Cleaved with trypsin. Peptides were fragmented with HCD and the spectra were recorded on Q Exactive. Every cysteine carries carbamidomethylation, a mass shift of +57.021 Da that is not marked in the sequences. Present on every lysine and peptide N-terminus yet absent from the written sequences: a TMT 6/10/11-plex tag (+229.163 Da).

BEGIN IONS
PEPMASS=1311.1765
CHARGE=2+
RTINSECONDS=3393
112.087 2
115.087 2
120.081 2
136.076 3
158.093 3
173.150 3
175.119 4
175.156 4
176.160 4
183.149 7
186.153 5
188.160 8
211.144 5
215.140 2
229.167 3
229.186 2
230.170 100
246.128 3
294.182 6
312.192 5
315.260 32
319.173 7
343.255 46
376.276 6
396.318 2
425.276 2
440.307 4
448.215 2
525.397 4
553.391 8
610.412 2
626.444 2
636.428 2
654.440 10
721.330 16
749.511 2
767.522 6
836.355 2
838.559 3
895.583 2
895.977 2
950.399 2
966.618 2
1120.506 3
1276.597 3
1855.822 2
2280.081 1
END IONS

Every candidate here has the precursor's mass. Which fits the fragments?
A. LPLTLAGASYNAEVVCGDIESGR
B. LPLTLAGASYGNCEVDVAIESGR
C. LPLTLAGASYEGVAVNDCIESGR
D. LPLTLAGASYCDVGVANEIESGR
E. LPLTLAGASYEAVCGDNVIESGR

Candidate C, LPLTLAGASYEGVAVNDCIESGR.

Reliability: 0.99
Peaks accounted for: 230.17 -> cleaved tag; 343.26 -> b1; 315.26 -> a1; 721.33 -> y6; 654.44 -> b4; 553.39 -> b3; 319.17 -> y3; 183.15 -> internal PL-CO; 294.18 -> internal PLT-H2O; 767.52 -> b5; 312.19 -> internal PLT; 211.14 -> internal PL; 440.31 -> b2; 175.12 -> y1; 525.40 -> a3; 158.09 -> y1-NH3; 838.56 -> b6; 136.08 -> imm Y; 1276.60 -> y12; 1120.51 -> y10; 950.40 -> y8; 895.58 -> b7; 636.43 -> b4-H2O; 966.62 -> b8; 749.51 -> b5-H2O; 836.36 -> y7; 112.09 -> imm R-NH3; 626.44 -> a4; 215.14 -> internal LT; 448.22 -> y4; 425.28 -> internal PLTL